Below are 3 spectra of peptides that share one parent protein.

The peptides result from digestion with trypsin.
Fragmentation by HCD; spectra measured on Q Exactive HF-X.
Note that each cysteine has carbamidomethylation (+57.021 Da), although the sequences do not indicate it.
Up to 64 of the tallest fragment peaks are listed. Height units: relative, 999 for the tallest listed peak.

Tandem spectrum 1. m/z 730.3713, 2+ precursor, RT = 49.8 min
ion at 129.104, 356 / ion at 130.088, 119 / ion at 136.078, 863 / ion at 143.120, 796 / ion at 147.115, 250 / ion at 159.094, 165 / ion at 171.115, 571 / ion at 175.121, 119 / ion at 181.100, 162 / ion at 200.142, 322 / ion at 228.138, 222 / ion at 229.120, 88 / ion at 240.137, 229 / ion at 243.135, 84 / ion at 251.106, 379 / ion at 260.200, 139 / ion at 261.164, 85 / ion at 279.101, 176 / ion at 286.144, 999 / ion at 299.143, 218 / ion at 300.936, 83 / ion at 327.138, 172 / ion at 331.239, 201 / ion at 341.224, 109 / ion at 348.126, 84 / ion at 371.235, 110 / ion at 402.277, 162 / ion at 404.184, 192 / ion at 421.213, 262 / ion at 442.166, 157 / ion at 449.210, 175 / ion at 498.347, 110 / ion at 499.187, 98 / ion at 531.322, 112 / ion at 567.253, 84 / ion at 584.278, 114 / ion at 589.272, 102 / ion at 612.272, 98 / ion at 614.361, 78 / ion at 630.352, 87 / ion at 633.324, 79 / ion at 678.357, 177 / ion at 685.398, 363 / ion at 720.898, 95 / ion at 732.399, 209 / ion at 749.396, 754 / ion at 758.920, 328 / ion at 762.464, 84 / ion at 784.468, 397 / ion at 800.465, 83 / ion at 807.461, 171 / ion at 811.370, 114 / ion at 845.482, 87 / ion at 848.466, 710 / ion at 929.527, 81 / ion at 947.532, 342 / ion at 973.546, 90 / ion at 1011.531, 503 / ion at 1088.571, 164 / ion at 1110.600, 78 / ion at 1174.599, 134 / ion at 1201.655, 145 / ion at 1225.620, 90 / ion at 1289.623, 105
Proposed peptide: GLDYYVAM(ox)EAALK (very high)
Interpreted peaks:
ion at 129.104, 356 <y1-H2O> / ion at 130.088, 119 <y1-NH3> / ion at 136.078, 863 <immonium Y> / ion at 143.120, 796 <a2> / ion at 147.115, 250 <y1> / ion at 159.094, 165 <?> / ion at 171.115, 571 <b2> / ion at 175.121, 119 <?> / ion at 181.100, 162 <?> / ion at 200.142, 322 <?> / ion at 228.138, 222 <?> / ion at 229.120, 88 <internal LD> / ion at 240.137, 229 <?> / ion at 243.135, 84 <?> / ion at 251.106, 379 <internal DY-CO> / ion at 260.200, 139 <y2> / ion at 261.164, 85 <?> / ion at 279.101, 176 <internal DY> / ion at 286.144, 999 <b3> / ion at 299.143, 218 <internal YY-CO> / ion at 300.936, 83 <?> / ion at 327.138, 172 <internal YY> / ion at 331.239, 201 <y3> / ion at 341.224, 109 <?> / ion at 348.126, 84 <internal AM(ox)E> / ion at 371.235, 110 <?> / ion at 402.277, 162 <y4> / ion at 404.184, 192 <?> / ion at 421.213, 262 <a4> / ion at 442.166, 157 <internal DYY> / ion at 449.210, 175 <b4> / ion at 498.347, 110 <?> / ion at 499.187, 98 <?> / ion at 531.322, 112 <y5> / ion at 567.253, 84 <?> / ion at 584.278, 114 <a5> / ion at 589.272, 102 <?> / ion at 612.272, 98 <b5> / ion at 614.361, 78 <y6-CH4SO> / ion at 630.352, 87 <?> / ion at 633.324, 79 <?> / ion at 678.357, 177 <y6> / ion at 685.398, 363 <y7-CH4SO> / ion at 720.898, 95 <?> / ion at 732.399, 209 <?> / ion at 749.396, 754 <y7> / ion at 758.920, 328 <?> / ion at 762.464, 84 <?> / ion at 784.468, 397 <y8-CH4SO> / ion at 800.465, 83 <?> / ion at 807.461, 171 <?> / ion at 811.370, 114 <?> / ion at 845.482, 87 <?> / ion at 848.466, 710 <y8> / ion at 929.527, 81 <?> / ion at 947.532, 342 <y9-CH4SO> / ion at 973.546, 90 <?> / ion at 1011.531, 503 <y9> / ion at 1088.571, 164 <?> / ion at 1110.600, 78 <y10-CH4SO> / ion at 1174.599, 134 <y10> / ion at 1201.655, 145 <?> / ion at 1225.620, 90 <y11-CH4SO> / ion at 1289.623, 105 <y11>
Probable second peptide in the scan: EKLDQIVEESLR, charge 2, m/z 729.91; its peaks: 175.121 (y1); 371.235 (b3); 732.399 (y6); 845.482 (y7); 973.546 (y8); 1088.571 (y9); 1201.655 (y10)

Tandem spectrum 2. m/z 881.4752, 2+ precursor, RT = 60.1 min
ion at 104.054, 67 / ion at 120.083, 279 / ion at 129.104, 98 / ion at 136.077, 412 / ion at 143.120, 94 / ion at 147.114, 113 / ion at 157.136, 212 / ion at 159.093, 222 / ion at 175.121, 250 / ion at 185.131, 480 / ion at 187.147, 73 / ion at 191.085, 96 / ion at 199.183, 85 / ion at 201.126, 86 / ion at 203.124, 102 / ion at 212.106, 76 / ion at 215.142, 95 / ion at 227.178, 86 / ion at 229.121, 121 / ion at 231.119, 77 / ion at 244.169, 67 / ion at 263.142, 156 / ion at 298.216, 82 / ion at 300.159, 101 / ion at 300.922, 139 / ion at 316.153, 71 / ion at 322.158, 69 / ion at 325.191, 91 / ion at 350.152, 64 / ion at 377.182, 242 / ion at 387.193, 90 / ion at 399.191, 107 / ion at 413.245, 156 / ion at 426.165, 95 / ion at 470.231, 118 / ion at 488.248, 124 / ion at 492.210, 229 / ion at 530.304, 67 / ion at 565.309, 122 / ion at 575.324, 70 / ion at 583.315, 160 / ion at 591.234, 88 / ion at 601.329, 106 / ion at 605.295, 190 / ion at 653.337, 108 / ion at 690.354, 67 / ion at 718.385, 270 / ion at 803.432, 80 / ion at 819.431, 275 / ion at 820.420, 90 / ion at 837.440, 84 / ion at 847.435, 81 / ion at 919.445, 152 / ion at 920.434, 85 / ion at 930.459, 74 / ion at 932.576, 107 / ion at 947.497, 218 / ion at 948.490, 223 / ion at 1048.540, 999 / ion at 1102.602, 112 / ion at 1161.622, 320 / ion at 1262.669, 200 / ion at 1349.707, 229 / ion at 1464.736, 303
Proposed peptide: LAIDSTITQTLLDSDR (very high)
Interpreted peaks:
ion at 104.054, 67 <?> / ion at 120.083, 279 <?> / ion at 129.104, 98 <?> / ion at 136.077, 412 <?> / ion at 143.120, 94 <?> / ion at 147.114, 113 <?> / ion at 157.136, 212 <a2> / ion at 159.093, 222 <?> / ion at 175.121, 250 <y1> / ion at 185.131, 480 <b2> / ion at 187.147, 73 <internal TI-CO> / ion at 191.085, 96 <?> / ion at 199.183, 85 <internal LL-CO> / ion at 201.126, 86 <internal ID-CO> / ion at 203.124, 102 <?> / ion at 212.106, 76 <?> / ion at 215.142, 95 <internal TI> / ion at 227.178, 86 <internal LL> / ion at 229.121, 121 <internal ID> / ion at 231.119, 77 <?> / ion at 244.169, 67 <?> / ion at 263.142, 156 <?> / ion at 298.216, 82 <b3> / ion at 300.159, 101 <internal AID> / ion at 300.922, 139 <?> / ion at 316.153, 71 <internal IDS> / ion at 322.158, 69 <?> / ion at 325.191, 91 <?> / ion at 350.152, 64 <?> / ion at 377.182, 242 <y3> / ion at 387.193, 90 <internal AIDS> / ion at 399.191, 107 <?> / ion at 413.245, 156 <b4> / ion at 426.165, 95 <?> / ion at 470.231, 118 <?> / ion at 488.248, 124 <?> / ion at 492.210, 229 <y4> / ion at 530.304, 67 <?> / ion at 565.309, 122 <?> / ion at 575.324, 70 <?> / ion at 583.315, 160 <b6-H2O> / ion at 591.234, 88 <?> / ion at 601.329, 106 <b6> / ion at 605.295, 190 <y5> / ion at 653.337, 108 <?> / ion at 690.354, 67 <?> / ion at 718.385, 270 <y6> / ion at 803.432, 80 <?> / ion at 819.431, 275 <y7> / ion at 820.420, 90 <?> / ion at 837.440, 84 <?> / ion at 847.435, 81 <?> / ion at 919.445, 152 <?> / ion at 920.434, 85 <?> / ion at 930.459, 74 <y8-NH3> / ion at 932.576, 107 <?> / ion at 947.497, 218 <y8> / ion at 948.490, 223 <?> / ion at 1048.540, 999 <y9> / ion at 1102.602, 112 <?> / ion at 1161.622, 320 <y10> / ion at 1262.669, 200 <y11> / ion at 1349.707, 229 <y12> / ion at 1464.736, 303 <y13>

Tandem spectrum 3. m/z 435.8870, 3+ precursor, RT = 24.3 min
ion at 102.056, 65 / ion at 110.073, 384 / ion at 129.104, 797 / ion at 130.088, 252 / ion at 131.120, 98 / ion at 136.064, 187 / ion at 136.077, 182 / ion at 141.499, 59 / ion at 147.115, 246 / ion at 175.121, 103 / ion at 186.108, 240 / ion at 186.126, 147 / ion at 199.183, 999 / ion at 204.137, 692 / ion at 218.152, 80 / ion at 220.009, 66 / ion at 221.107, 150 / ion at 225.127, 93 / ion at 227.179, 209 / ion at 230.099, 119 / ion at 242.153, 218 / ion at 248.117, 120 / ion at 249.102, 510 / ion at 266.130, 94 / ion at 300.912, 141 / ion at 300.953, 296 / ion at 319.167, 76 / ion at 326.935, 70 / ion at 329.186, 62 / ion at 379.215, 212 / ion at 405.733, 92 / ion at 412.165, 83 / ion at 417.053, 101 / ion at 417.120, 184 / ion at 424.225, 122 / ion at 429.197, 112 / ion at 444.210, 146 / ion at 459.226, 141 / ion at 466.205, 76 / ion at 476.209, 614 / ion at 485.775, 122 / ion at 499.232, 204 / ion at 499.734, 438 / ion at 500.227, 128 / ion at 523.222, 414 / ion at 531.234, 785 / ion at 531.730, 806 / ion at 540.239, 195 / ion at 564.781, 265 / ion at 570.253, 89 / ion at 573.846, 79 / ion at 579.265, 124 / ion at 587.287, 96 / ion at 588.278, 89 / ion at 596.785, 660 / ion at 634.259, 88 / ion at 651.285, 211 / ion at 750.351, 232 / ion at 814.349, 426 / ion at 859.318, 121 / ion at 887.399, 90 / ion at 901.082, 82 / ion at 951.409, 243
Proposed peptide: IIQHYQGM(ox)DGK (very high)
Interpreted peaks:
ion at 102.056, 65 <?> / ion at 110.073, 384 <immonium H> / ion at 129.104, 797 <y1-H2O> / ion at 130.088, 252 <y1-NH3> / ion at 131.120, 98 <?> / ion at 136.064, 187 <?> / ion at 136.077, 182 <immonium Y> / ion at 141.499, 59 <?> / ion at 147.115, 246 <y1> / ion at 175.121, 103 <?> / ion at 186.108, 240 <?> / ion at 186.126, 147 <y2-H2O> / ion at 199.183, 999 <a2> / ion at 204.137, 692 <y2> / ion at 218.152, 80 <?> / ion at 220.009, 66 <?> / ion at 221.107, 150 <?> / ion at 225.127, 93 <?> / ion at 227.179, 209 <b2> / ion at 230.099, 119 <?> / ion at 242.153, 218 <internal IQ> / ion at 248.117, 120 <?> / ion at 249.102, 510 <?> / ion at 266.130, 94 <internal QH> / ion at 300.912, 141 <?> / ion at 300.953, 296 <?> / ion at 319.167, 76 <y3> / ion at 326.935, 70 <?> / ion at 329.186, 62 <?> / ion at 379.215, 212 <internal IQH> / ion at 405.733, 92 <?> / ion at 412.165, 83 <?> / ion at 417.053, 101 <?> / ion at 417.120, 184 <?> / ion at 424.225, 122 <?> / ion at 429.197, 112 <internal QHY> / ion at 444.210, 146 <y8-CH4SO²⁺> / ion at 459.226, 141 <y5-CH4SO> / ion at 466.205, 76 <y4> / ion at 476.209, 614 <y8²⁺> / ion at 485.775, 122 <?> / ion at 499.232, 204 <?> / ion at 499.734, 438 <?> / ion at 500.227, 128 <?> / ion at 523.222, 414 <y5> / ion at 531.234, 785 <y9-H2O²⁺> / ion at 531.730, 806 <y9-NH3²⁺> / ion at 540.239, 195 <y9²⁺> / ion at 564.781, 265 <y10-CH4SO²⁺> / ion at 570.253, 89 <?> / ion at 573.846, 79 <?> / ion at 579.265, 124 <?> / ion at 587.287, 96 <y6-CH4SO> / ion at 588.278, 89 <?> / ion at 596.785, 660 <y10²⁺> / ion at 634.259, 88 <y6-NH3> / ion at 651.285, 211 <y6> / ion at 750.351, 232 <y7-CH4SO> / ion at 814.349, 426 <y7> / ion at 859.318, 121 <?> / ion at 887.399, 90 <?> / ion at 901.082, 82 <?> / ion at 951.409, 243 <y8>

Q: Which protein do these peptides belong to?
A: Glutamine--fructose-6-phosphate aminotransferase [isomerizing] (glmS, A0AAW9JYT9, Carnobacterium maltaromaticum).

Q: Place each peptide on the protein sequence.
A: IIQHYQGMDGK (268-278), LAIDSTITQTLLDSDR (279-294), GLDYYVAMEAALK (471-483).

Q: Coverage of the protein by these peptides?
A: 7%, that is 40 of 602 residues.